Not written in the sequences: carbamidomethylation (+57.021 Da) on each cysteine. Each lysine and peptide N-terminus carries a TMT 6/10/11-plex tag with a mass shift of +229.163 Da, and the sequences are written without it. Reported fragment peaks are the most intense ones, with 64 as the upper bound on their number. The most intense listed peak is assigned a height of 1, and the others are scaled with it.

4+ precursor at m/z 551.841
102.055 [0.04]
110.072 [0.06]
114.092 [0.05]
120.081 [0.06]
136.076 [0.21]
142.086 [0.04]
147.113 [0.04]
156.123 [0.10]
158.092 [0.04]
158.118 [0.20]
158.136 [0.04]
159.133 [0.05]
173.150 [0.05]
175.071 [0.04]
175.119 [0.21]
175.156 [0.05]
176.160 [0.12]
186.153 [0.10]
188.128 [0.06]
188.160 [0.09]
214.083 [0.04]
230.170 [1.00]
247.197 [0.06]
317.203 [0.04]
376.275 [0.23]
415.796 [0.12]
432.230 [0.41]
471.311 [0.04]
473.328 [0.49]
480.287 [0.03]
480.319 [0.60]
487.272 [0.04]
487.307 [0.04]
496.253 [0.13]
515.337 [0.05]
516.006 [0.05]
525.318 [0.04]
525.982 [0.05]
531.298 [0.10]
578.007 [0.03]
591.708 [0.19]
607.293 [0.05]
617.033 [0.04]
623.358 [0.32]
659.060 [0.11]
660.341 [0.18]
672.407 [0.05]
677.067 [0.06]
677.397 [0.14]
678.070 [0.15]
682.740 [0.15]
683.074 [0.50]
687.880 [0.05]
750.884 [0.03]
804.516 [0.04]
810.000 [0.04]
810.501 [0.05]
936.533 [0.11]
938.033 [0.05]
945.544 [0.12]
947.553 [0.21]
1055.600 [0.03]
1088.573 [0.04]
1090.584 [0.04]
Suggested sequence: SDVELKDEKPK (very high)
PTMs: only the fixed ones
Explained intensity: 48%
Observed mass: 2203.335 Da
Order not shown by the fragments: L5-D7
Peak assignments:
| m/z | ion |
|---|---|
| 230.170 | whole tag |
| 480.319 | y4 2+ |
| 473.328 | y2 |
| 432.230 | b2 |
| 623.358 | b7 2+ |
| 376.275 | y1 |
| 591.708 | y9 3+ |
| 660.341 | b4 |
| 415.796 | y3 2+ |
| 531.298 | b3 |
| 687.880 | b8 2+ |
| 102.055 | imm. E |
| 471.311 | y4-H2O 2+ |
| 317.203 | b1 |
| 578.007 | b9 3+ |

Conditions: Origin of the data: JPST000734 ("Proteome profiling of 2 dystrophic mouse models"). The sample was taken from Mus musculus. Recorded for this sample: strain: C57BL/6 background; material: tibialis anterior muscle; health: mixed: healthy and Duchenne muscular dystrophy models; time: 80 weeks of age; multiplexed genotypes: wild type, mdx, mdx52 (3 mice each); fraction: IEF fraction 72. The protease used was trypsin. The instrument was Q Exactive, and the fragmentation method was HCD.